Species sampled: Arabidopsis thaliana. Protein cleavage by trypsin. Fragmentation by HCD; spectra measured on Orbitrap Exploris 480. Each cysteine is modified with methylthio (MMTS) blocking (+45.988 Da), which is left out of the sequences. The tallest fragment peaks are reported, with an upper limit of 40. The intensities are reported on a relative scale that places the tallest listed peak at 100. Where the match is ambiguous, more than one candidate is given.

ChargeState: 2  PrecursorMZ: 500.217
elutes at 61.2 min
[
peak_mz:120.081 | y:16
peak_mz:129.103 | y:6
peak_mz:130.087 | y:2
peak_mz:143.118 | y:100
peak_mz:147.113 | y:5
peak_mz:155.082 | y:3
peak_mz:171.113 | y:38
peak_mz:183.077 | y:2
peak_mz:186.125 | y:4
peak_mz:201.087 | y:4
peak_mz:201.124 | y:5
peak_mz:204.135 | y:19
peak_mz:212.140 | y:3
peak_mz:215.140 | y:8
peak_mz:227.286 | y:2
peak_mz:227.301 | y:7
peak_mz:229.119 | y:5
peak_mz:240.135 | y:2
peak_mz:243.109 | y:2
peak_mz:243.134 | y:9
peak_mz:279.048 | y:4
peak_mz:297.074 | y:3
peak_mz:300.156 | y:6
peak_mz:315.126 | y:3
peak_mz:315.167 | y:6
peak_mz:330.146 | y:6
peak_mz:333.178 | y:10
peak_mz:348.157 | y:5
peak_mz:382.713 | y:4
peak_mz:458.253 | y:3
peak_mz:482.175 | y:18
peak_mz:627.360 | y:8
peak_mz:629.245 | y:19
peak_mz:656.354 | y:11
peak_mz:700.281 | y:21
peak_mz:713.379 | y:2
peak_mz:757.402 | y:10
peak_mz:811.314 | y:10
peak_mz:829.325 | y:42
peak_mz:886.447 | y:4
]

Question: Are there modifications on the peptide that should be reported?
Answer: No reportable modification.

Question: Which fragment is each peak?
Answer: y1 147.11 | y2 204.14 | y3 333.18 | y4 482.18 | y5 629.25 | y5²⁺ 315.13 | y6 700.28 | y7 829.33 | b2 171.11 | b3 300.16 | y1-H2O 129.10 | y1-NH3 130.09 | y2-H2O 186.13 | y3-H2O 315.17 | y7-H2O 811.31 | a2 143.12 | internal EA-H2O 183.08 | internal EA 201.09 | internal VE-CO 201.12 | internal VE 229.12 | internal CE 279.05 | internal FC 297.07 | internal EAF-H2O 330.15 | internal EAF 348.16 | Imm-F 120.08

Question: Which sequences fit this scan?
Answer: AVEAFCEGK
Confidence: near certain, 99%

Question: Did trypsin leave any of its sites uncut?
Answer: Count: 0.